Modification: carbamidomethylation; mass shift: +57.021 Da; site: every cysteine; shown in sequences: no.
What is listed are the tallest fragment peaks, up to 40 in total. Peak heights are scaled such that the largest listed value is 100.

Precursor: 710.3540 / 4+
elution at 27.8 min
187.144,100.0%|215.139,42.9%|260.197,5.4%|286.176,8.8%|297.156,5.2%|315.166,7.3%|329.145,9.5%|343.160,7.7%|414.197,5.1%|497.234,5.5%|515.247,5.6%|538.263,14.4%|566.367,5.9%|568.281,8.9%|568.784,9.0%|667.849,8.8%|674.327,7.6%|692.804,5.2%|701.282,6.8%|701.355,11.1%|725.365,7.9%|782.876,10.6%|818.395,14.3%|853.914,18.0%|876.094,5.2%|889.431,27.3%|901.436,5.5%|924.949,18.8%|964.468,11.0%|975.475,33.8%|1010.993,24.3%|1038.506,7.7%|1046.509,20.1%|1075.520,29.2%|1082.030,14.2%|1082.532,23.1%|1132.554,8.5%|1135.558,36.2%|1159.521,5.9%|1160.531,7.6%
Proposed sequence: TIATSTTAAATAAAADDAKPSHQHLSSSR, very strong
Mods: none
Explained intensity: 77%
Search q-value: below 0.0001
Protein match: Uncharacterized protein (CTHT_0052820, G0SDS5)
Taxon: Chaetomium thermophilum
Measured neutral mass: 2837.387 Da
Order taken from the database: T1-I2, T4-T6, A18-K19, S21-R29
Fragment ions:
- a2, 187.144
- b2, 215.139
- b3, 286.176
- int(DAK), 315.166
- int(AAAD), 329.145
- y10++, 568.281
- y10++ isotope, 568.784
- y12++, 667.849
- y20+++, 674.327
- y13++, 725.365
- y14++, 782.876
- y15++, 818.395
- y16++, 853.914
- y17++, 889.431
- y18++, 924.949
- y19++, 975.475
- y20++, 1010.993
- y9, 1038.506
- y21++, 1046.509
- y22++, 1082.030
- y22++ isotope, 1082.532
- y23++, 1132.554
- y10, 1135.558

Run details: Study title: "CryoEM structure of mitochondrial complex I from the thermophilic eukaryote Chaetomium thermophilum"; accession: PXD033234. Sample species: Thermochaetoides thermophila. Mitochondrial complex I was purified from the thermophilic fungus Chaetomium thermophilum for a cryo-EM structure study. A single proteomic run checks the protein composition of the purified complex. Conditions of this sample: material: purified mitochondrial complex I. Digestion was done with trypsin. Spectra from Orbitrap Fusion Lumos, fragmentation method HCD.